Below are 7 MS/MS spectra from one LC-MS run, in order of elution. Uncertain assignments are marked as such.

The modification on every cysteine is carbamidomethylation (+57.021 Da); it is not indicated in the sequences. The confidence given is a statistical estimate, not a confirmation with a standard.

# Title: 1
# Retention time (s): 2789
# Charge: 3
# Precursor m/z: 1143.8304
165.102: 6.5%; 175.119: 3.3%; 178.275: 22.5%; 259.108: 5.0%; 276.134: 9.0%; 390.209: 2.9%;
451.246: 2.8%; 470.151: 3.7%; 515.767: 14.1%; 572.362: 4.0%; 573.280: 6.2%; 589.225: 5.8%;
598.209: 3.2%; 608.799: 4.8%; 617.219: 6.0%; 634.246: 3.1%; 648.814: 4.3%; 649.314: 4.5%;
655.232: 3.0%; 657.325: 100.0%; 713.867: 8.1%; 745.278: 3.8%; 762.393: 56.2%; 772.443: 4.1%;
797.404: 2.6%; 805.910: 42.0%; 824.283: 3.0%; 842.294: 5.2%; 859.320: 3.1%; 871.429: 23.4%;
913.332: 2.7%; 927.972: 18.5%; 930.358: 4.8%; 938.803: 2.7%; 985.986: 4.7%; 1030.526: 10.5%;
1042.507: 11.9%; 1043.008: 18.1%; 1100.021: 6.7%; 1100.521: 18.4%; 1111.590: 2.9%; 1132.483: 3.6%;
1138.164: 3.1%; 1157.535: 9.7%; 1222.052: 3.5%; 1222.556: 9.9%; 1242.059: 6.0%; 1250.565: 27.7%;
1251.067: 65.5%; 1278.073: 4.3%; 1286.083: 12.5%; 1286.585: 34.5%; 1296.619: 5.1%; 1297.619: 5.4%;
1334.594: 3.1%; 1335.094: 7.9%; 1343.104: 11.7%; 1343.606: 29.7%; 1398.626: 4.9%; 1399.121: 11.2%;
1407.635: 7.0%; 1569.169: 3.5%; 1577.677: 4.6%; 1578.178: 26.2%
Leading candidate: FQD[Dehydrated]DEQNAGEDDNDIMSPLPADEEAELQRR
Est. probability: 35%
Next best: FQDD[Dehydrated]EQNAGEDDNDIMSPLPADEEAELQRR, probability 35%; FQDDE[Dehydrated]QNAGEDDNDIMSPLPADEEAELQRR, probability 20%
The fragments leave the site open.
Protein: DNA replication licensing factor MCM3 (MCM3, P24279)
Protein positions: 808-837
Measured neutral mass: 3428.469 Da
Annotation under the best match: 175.12: y1; 572.36: y4; 772.44: y6; 451.25: y7(2+); 1030.53: y8; 515.77: y8(2+); 573.28: y9(2+); 608.80: y10(2+); 657.33: y11(2+); 713.87: y12(2+); 762.39: y13(2+); 805.91: y14(2+); 871.43: y15(2+); 927.97: y16(2+); 1042.51: y18(2+); 1100.02: y19(2+); 1157.54: y20(2+); 1222.05: y21(2+); 1250.57: y22(2+); 1286.08: y23(2+); 1343.10: y24(2+); 1577.68: y28(2+); 276.13: b2; 617.22: b5; 745.28: b6; 859.32: b7; 930.36: b8; 1296.62: y11-17; 648.81: y11-17(2+); 797.40: y14-17(2+); 1242.06: y22-17(2+); 1334.59: y24-17(2+); 1398.63: y25-17(2+); 1569.17: y28-17(2+); 259.11: b2-17; 842.29: b7-17; 913.33: b8-17; 589.23: a5; 1138.16: parent-17(3+); 470.15: internal-QD[Dehydrated]DE; 649.31: y11-17(2+) M+1; 1043.01: y18(2+) M+1; 1222.56: y21(2+) M+1; 1251.07: y22(2+) M+1; 1286.59: y23(2+) M+1; 1297.62: y11-17 M+1; 1335.09: y24-17(2+) M+1; 1343.61: y24(2+) M+1; 1399.12: y25-17(2+) M+1

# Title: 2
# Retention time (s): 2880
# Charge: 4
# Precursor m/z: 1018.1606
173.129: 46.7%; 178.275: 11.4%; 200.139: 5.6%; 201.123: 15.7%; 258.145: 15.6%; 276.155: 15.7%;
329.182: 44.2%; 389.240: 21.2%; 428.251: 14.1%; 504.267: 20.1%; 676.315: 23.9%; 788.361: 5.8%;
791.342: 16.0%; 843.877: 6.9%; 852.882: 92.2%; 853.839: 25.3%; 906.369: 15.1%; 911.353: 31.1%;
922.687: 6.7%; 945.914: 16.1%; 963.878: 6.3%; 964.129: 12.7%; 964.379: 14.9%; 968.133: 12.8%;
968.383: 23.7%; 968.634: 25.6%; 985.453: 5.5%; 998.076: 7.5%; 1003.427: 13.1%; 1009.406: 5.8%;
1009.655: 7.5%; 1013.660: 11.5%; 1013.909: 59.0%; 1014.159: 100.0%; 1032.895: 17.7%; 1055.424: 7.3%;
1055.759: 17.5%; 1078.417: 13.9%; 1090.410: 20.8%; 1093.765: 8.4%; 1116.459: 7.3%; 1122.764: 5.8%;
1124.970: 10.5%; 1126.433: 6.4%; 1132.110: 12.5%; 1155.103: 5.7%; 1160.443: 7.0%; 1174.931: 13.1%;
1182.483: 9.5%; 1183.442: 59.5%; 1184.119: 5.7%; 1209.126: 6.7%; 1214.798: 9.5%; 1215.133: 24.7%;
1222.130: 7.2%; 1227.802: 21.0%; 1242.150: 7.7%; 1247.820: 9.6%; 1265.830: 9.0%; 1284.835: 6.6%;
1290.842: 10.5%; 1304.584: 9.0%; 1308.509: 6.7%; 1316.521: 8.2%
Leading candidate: SIQVYNSNNAANYNDDQDDADERDLLGDDDGDDLEK with a calcium ion in place of two protons (+37.947 Da); the site is not settled
Est. probability: 90%
Protein: DNA replication licensing factor MCM3 (MCM3, P24279)
Protein positions: 44-79
Measured neutral mass: 4068.613 Da
Annotation: 276.16: y2; 389.24: y3; 504.27: y4; 676.32: y6; 791.34: y7; 906.37: y8; 1078.42: y10; 1304.58: y12; 788.36: y14(2+); 852.88: y15(2+); 945.91: y17(2+); 1003.43: y18(2+); 1124.97: y20(2+); 1182.48: y21(2+); 1160.44: y31(3+); 1214.80: y32(3+); 1247.82: y33(3+); 968.13: y34(4+); 201.12: b2; 329.18: b3; 428.25: b4; 258.15: y2-18; 843.88: y15-18(2+); 1116.46: y20-17(2+); 173.13: a2; 1013.66: parent-18(4+); 1013.91: parent-17(4+); 968.38: y34(4+) M+1; 968.63: y34(4+) M+2; 1014.16: parent-17(4+) M+1; 1215.13: y32(3+) M+1

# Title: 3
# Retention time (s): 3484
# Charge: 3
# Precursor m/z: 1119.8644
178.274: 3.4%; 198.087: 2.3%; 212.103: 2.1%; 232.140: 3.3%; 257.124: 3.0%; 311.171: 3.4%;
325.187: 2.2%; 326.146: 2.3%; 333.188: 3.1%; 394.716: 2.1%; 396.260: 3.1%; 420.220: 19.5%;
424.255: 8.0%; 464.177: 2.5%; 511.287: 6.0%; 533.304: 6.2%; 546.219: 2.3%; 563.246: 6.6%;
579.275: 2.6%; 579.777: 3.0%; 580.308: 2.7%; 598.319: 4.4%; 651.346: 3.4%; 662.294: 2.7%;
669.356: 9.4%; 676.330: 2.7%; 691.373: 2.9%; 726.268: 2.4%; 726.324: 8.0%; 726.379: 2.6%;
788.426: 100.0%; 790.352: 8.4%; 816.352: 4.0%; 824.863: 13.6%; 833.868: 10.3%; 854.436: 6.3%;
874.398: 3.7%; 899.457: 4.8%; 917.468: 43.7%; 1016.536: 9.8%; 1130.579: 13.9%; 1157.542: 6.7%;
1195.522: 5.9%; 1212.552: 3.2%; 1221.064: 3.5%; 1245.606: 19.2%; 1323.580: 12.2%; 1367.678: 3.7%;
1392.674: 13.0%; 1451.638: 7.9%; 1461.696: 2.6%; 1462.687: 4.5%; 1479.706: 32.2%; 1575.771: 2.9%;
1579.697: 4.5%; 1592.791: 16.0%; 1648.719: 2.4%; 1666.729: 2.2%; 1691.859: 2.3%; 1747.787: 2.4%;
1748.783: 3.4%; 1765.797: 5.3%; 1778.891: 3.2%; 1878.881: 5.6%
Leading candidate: LPNVSSAGQD[Dehydrated]DEQQQSVISFDNVEPGTISTGR
Est. probability: 35%
Next best: LPNVSSAGQDD[Dehydrated]EQQQSVISFDNVEPGTISTGR, probability 35%; LPNVSSAGQDDE[Dehydrated]QQQSVISFDNVEPGTISTGR, probability 20%
The fragments leave the site open.
Protein: DNA replication licensing factor MCM3 (MCM3, P24279)
Protein positions: 871-902
Measured neutral mass: 3356.571 Da
Annotation under the best match: 232.14: y2; 333.19: y3; 420.22: y4; 533.30: y5; 691.37: y7; 788.43: y8; 394.72: y8(2+); 917.47: y9; 1016.54: y10; 1130.58: y11; 1245.61: y12; 1392.67: y13; 1479.71: y14; 1592.79: y15; 1691.86: y16; 1778.89: y17; 325.19: b3; 424.26: b4; 511.29: b5; 598.32: b6; 669.36: b7; 726.38: b8; 854.44: b9; 1195.52: b12; 1323.58: b13; 1451.64: b14; 1579.70: b15; 1666.73: b16; 1765.80: b17; 1878.88: b18; 899.46: y9-18; 1461.70: y14-18; 1462.69: y14-17; 1575.77: y15-17; 580.31: b6-18; 651.35: b7-18; 1648.72: b16-18; 1747.79: b17-18; 1748.78: b17-17; 396.26: a4; 212.10: internal-PN; 257.12: internal-QQ; 311.17: internal-PNV; 464.18: internal-SFDN

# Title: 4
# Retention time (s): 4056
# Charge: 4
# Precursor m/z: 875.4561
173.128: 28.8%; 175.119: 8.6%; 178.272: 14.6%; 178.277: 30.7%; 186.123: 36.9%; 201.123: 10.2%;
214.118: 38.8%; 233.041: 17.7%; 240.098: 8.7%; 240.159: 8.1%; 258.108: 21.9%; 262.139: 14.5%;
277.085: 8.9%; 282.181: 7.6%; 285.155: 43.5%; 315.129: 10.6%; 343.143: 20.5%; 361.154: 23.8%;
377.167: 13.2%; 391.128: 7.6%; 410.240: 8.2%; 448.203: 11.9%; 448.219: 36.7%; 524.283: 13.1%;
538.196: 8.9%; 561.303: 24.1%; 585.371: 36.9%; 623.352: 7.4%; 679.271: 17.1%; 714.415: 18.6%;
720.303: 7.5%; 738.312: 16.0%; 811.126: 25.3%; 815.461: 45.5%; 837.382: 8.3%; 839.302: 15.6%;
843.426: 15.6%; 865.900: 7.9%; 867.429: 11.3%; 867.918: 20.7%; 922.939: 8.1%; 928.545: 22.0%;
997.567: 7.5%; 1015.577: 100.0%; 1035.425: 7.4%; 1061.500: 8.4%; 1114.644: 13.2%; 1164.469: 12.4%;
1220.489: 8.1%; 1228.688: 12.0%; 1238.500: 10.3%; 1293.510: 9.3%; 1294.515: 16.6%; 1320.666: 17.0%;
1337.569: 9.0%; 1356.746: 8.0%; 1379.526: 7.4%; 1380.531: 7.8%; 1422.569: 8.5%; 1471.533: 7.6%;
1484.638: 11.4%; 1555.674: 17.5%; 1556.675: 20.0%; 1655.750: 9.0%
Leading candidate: CSIIAAANPN[Deamidated]GGRYNSTLPLAQNVSLTEPILSR
Est. probability: 60%
Next best: CSIIAAAN[Deamidated]PNGGRYNSTLPLAQNVSLTEPILSR, probability 15%; CSIIAAANPNGGRYN[Deamidated]STLPLAQNVSLTEPILSR, probability 15%
Protein: DNA replication licensing factor MCM2 (MCM2, P29469)
Protein positions: 644-676
Measured neutral mass: 3497.795 Da
Annotation under the best match: 175.12: y1; 585.37: y5; 714.42: y6; 815.46: y7; 928.55: y8; 1015.58: y9; 1114.64: y10; 1228.69: y11; 1356.75: y12; 361.15: b3; 997.57: y9-18; 343.14: b3-18; 865.90: b17-18(2+); 922.94: b18-17(2+); 214.12: internal-AAA; 282.18: internal-PLA; 410.24: internal-PLAQ; 524.28: internal-PLAQN; 623.35: internal-PLAQNV

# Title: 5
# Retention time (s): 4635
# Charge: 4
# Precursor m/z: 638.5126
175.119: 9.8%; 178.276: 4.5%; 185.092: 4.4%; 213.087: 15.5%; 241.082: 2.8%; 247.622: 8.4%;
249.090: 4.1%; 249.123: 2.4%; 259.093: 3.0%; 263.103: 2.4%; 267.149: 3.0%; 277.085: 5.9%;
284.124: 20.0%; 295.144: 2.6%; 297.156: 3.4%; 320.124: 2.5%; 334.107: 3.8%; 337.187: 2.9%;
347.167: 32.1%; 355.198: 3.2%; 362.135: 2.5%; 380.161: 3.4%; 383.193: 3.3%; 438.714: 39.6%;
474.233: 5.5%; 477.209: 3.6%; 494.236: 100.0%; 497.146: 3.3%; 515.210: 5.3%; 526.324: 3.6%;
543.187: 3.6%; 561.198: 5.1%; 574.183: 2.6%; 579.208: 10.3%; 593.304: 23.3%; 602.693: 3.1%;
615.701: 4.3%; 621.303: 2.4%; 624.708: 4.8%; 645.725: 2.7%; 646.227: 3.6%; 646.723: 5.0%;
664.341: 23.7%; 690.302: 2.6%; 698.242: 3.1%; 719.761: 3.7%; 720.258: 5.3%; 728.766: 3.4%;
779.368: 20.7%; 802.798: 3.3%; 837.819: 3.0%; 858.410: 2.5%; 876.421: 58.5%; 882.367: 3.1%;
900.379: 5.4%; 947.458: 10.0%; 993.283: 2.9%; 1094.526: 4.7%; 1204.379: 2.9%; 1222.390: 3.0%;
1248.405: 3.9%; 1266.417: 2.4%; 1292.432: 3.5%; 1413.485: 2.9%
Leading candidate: M[Oxidation]EGSTGFDGDATTFFAPDAVFGDR plus an aluminium ion in place of three protons (+23.958 Da), site not determined
Est. probability: 90%
Protein: DNA replication licensing factor MCM3 (MCM3, P24279)
Protein positions: 1-24
Measured neutral mass: 2550.021 Da
Annotation: 175.12: y1; 347.17: y3; 494.24: y4; 247.62: y4(2+); 593.30: y5; 297.16: y5(2+); 664.34: y6; 779.37: y7; 876.42: y8; 438.71: y8(2+); 947.46: y9; 474.23: y9(2+); 1094.53: y10; 621.30: y11(2+); 277.09: b2; 334.11: b3; 579.21: b6; 477.21: y4-17; 858.41: y8-18; 213.09: b2-64; 515.21: b6-64; 561.20: b6-18; 1292.43: b13-18; 249.09: a2; 249.12: internal-TF; 263.10: internal-FD; 267.15: internal-FF-28; 284.12: internal-APD; 295.14: internal-FF; 320.12: internal-GFD; 383.19: internal-PDAV

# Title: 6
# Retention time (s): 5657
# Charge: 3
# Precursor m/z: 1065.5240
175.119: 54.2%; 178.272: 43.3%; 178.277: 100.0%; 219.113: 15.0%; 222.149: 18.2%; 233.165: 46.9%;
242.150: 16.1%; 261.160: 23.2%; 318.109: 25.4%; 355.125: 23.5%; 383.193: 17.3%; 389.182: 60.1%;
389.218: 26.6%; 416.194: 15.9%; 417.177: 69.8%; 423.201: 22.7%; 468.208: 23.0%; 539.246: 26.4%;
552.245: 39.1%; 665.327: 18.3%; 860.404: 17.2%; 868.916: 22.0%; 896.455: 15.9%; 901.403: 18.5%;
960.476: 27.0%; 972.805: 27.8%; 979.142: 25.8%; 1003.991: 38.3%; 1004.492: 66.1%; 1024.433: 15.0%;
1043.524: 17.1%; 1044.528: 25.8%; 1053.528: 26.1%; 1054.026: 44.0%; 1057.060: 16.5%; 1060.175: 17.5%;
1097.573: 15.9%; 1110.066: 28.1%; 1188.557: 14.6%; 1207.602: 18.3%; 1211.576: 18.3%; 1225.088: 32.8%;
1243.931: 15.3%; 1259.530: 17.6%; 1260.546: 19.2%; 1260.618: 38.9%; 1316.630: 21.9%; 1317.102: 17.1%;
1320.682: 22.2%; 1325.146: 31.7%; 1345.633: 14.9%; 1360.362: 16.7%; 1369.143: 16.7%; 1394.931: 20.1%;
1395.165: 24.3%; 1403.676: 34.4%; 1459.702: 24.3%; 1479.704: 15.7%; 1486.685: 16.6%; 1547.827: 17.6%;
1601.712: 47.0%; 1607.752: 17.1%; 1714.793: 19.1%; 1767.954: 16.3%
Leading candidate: FLQGTQADDLVSAIQQNANHFTELFCRA
Est. probability: 90%
Monoisotopic mass: 3193.5251 Da
Mass error: +7.8 ppm
Bond coverage: 13 of 27
Protein: DNA replication licensing factor MCM7 (MCM7, P38132)
Protein positions: 93-120
Measured neutral mass: 3193.550 Da
Annotation: 896.46: y7; 1043.52: y8; 1479.70: y12; 1607.75: y13; 960.48: y16(2+); 1003.99: y17(2+); 1053.53: y18(2+); 1110.07: y19(2+); 1225.09: y21(2+); 1260.62: y22(2+); 1403.68: y25(2+); 261.16: b2; 389.22: b3; 1395.17: b25(2+); 389.18: y6-18(2+); 1044.53: y18-18(2+); 233.17: a2; 1004.49: y17(2+) M+1; 1054.03: y18(2+) M+1

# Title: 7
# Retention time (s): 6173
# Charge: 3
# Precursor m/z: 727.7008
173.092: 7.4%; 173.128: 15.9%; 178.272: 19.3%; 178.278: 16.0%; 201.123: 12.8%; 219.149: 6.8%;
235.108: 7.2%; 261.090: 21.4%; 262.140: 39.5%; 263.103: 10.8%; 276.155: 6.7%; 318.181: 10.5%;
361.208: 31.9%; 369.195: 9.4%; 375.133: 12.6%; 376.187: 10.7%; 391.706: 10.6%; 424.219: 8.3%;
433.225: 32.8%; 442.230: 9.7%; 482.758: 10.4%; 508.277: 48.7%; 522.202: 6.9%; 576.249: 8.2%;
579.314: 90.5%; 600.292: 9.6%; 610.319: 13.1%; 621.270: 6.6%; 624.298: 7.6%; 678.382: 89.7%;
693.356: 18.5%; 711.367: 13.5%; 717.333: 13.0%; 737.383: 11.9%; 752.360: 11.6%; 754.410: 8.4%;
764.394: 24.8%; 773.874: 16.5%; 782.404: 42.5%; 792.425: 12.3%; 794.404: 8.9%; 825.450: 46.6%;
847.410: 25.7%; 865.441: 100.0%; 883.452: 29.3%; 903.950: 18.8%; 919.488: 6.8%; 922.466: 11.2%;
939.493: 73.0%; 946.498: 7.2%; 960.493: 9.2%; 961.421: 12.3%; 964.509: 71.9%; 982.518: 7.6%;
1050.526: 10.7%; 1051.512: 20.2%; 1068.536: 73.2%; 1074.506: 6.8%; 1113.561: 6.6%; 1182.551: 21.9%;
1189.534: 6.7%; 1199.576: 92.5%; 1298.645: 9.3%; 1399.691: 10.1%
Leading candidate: ATEE[Dehydrated]QLKTVMENFVAFVDK
Est. probability: 40%
Next best: ATE[Dehydrated]EQLKTVMENFVAFVDK, probability 35%; AT[Dehydrated]EEQLKTVMENFVAFVDK, probability 5%
The fragments leave the site open.
Measured neutral mass: 2180.081 Da
Annotation under the best match: 262.14: y2; 361.21: y3; 508.28: y4; 579.31: y5; 678.38: y6; 825.45: y7; 939.49: y8; 1068.54: y9; 1199.58: y10; 600.29: y10(2+); 1298.65: y11; 1399.69: y12; 764.39: y13(2+); 173.09: b2; 782.40: b7; 391.71: b7(2+); 883.45: b8; 442.23: b8(2+); 982.52: b9; 1113.56: b10; 752.36: b13(2+); 922.47: y8-17; 1050.53: y9-18; 1051.51: y9-17; 1182.55: y10-17; 865.44: b8-18; 433.23: b8-18(2+); 964.51: b9-18; 482.76: b9-18(2+); 754.41: a7; 173.13: internal-TV-28; 201.12: internal-TV; 261.09: internal-ME; 318.18: internal-FVA; 375.13: internal-MEN; 522.20: internal-MENF

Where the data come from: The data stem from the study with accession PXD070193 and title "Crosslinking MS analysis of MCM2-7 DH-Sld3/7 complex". The biological material was derived from Saccharomyces cerevisiae. Crosslinking mass spectrometry was used to check the 3D organisation of the phosphorylated MCM2-7 double hexamer bound to Sld3-Sld7, especially the flexible Sld3/7 regions, in support of cryo-EM models. A single BS3-crosslinked preparation was digested and fractionated by size exclusion chromatography, and each fraction was analysed by LC-MS/MS, with some fractions injected twice. Sample details: run type: fraction series; material: purified MCM2-7 double hexamer-Sld3/Sld7 protein complex; treatment: BS3 crosslinking; dose: 5 mM BS3; extract: tryptic peptides, size exclusion enriched crosslinked peptides; fraction: SEC fraction 7. Enzyme: trypsin. Instrument: Orbitrap Fusion Lumos.